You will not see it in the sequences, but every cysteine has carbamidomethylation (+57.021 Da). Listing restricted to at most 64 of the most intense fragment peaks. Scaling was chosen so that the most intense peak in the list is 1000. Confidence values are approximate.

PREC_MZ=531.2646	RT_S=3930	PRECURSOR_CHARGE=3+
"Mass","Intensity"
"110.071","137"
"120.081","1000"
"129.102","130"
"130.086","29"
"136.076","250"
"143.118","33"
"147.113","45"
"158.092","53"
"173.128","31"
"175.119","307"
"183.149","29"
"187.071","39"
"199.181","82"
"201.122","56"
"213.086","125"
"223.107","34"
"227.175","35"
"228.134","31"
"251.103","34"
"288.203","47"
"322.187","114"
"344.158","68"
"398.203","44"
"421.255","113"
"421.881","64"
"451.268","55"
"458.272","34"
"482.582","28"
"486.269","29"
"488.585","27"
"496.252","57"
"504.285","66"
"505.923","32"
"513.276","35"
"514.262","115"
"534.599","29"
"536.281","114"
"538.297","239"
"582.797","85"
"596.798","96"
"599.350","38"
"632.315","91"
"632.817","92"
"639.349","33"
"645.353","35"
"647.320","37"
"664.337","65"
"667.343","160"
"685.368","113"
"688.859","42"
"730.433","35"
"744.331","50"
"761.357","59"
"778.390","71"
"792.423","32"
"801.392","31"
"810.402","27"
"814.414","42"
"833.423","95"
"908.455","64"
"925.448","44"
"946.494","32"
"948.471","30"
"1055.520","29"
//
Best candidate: KLFDYFNQDVFR
Est. probability: 90%
Mods: none; Molecular formula: C76H106N18O20; Theoretical neutral mass: 1590.7831 Da; Matched intensity: 48%; Neutral mass: 1590.772 Da
Ion assignments:
- imm. F, 120.08
- imm. Y, 136.08
- y1-NH3, 158.09
- y1, 175.12
- y2, 322.19
- y3, 421.26
- b4-H2O, 486.27
- b4, 504.29
- y4, 536.28
- a5, 639.35
- y5-NH3, 647.32
- y5, 664.34
- b5, 667.34
- y6-NH3, 761.36
- y6, 778.39
- b6, 814.41
- y7, 925.45
Looks chimeric with: ERSLLHGDFHALSSSPDLFSYIR, 5+, precursor 530.27. Ions: y2 288.20, y3 451.27, y4 538.30, b5 599.35, y5 685.37, b8 908.46, b9 1055.52

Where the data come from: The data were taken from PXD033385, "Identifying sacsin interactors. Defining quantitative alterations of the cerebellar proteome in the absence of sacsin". Species in the dataset: Homo sapiens and Mus musculus. The sample: strain: C57BL/6; material: cerebellum; genotype: Sacs knockout; extract: whole tissue lysate (8 M urea); method: Orbitrap Exploris 480. Proteins were proteolysed with trypsin. Ions fragmented via HCD.